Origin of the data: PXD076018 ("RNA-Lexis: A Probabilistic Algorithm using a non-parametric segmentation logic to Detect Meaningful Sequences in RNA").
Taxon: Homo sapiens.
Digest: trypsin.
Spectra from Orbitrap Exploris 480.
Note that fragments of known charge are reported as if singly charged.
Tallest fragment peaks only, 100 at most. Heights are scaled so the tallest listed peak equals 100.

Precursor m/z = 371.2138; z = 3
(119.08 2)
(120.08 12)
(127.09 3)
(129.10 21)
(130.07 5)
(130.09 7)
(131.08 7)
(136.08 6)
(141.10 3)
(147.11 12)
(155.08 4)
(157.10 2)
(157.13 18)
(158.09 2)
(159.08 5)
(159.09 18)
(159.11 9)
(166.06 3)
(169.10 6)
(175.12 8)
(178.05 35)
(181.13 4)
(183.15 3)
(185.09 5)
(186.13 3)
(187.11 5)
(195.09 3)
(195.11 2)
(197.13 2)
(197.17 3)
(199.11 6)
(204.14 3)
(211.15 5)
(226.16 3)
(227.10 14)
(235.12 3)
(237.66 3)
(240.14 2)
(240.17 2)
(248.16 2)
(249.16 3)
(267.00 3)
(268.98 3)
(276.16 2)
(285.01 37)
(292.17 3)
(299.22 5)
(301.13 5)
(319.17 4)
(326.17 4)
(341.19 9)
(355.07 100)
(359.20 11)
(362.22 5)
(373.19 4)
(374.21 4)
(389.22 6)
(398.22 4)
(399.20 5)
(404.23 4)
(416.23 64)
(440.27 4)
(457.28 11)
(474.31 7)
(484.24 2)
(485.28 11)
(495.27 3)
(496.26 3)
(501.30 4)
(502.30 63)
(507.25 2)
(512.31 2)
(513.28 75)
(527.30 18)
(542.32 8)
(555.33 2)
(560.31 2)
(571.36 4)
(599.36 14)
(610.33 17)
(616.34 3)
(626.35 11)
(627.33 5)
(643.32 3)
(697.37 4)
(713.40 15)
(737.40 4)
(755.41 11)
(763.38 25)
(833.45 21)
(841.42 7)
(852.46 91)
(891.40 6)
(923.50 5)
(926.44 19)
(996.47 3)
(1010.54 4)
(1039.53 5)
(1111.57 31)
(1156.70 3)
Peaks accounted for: [(175.12, "y1"), (319.17, "y3"), (416.23, "y4"), (513.28, "y5"), (610.33, "y6"), (362.22, "y7²⁺"), (292.17, "b2"), (389.22, "b3"), (195.11, "b3²⁺"), (502.30, "b4"), (599.36, "b5"), (158.09, "y1-NH3"), (398.22, "y4-H2O"), (399.20, "y4-NH3"), (495.27, "y5-H2O"), (496.26, "y5-NH3"), (485.28, "b4-NH3"), (474.31, "a4"), (571.36, "a5"), (374.21, "int(YPL)"), (136.08, "imm Y")]
Top candidate: KYPLPPPSGR
Probability: 0.99
Other candidates: none in contention
Elemental formula: C52H82N14O13 | Mass error: +0.9 ppm | Explained intensity: 29% | Bonds covered: 7 of 9 | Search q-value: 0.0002 | Observed mass: 1110.620 Da